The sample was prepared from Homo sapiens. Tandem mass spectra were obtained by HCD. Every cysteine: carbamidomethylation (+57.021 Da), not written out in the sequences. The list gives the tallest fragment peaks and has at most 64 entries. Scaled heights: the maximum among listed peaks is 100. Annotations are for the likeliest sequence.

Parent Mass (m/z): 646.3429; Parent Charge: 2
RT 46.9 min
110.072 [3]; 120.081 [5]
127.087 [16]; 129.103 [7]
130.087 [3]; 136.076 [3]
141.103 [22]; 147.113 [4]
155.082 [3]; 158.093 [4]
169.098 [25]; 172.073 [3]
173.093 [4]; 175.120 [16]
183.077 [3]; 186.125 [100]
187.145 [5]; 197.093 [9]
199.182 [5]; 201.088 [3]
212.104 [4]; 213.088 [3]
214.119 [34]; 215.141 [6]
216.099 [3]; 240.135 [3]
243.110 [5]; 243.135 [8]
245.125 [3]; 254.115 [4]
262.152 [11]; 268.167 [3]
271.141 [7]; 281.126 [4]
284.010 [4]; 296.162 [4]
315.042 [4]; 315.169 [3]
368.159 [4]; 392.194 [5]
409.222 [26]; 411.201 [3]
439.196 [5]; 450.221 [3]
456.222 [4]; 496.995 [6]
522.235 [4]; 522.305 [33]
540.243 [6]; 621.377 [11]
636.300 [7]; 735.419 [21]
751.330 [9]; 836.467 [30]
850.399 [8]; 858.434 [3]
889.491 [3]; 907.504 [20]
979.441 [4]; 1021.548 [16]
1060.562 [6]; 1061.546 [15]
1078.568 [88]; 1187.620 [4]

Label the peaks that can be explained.
175.12 (y1), 262.15 (y2), 409.22 (y3), 522.31 (y4), 621.38 (y5), 735.42 (y6), 836.47 (y7), 907.50 (y8), 1021.55 (y9), 1078.57 (y10), 214.12 (b2), 271.14 (b3), 456.22 (b5), 158.09 (y1-NH3), 245.13 (y2-NH3), 392.19 (y3-NH3), 889.49 (y8-H2O), 1060.56 (y10-H2O), 1061.55 (y10-NH3), 197.09 (b2-NH3), 254.12 (b3-NH3), 368.16 (b4-NH3), 439.20 (b5-NH3), 540.24 (b6-NH3), 186.13 (a2), 155.08 (internal AT-H2O), 172.07 (internal GN), 173.09 (internal AT), 216.10 (internal TN), 243.11 (internal GNA), 315.17 (internal TNV), 120.08 (F immonium)

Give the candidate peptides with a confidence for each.
* NVGNATNVIFSR (99%)